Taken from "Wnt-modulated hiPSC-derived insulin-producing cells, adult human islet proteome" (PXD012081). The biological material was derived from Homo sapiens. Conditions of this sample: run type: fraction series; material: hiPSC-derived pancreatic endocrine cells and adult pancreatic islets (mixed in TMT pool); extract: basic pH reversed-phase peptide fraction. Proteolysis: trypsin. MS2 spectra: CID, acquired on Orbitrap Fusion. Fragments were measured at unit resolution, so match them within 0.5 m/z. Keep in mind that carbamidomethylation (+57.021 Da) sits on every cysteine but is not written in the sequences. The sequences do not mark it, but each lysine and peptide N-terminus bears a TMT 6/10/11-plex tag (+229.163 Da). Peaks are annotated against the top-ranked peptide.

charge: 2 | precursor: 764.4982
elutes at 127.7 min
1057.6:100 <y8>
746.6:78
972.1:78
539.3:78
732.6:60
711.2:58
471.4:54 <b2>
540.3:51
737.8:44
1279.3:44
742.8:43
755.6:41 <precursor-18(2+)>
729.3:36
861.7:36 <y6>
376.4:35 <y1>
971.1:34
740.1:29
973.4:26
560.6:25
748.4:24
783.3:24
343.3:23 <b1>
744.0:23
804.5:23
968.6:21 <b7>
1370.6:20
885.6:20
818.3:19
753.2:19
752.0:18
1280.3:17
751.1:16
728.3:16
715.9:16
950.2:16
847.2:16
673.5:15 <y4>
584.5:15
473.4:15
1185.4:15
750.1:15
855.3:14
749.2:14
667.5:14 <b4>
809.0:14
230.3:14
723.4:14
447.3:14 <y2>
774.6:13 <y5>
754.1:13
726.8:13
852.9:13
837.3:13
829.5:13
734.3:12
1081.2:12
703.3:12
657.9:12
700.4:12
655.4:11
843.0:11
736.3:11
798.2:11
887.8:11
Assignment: LQPVSTILAK
Certainty: high
Mass error: +1.1 ppm; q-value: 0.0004; Precursor neutral mass: 1526.982 Da; Residues whose order the peaks leave open: P3-V4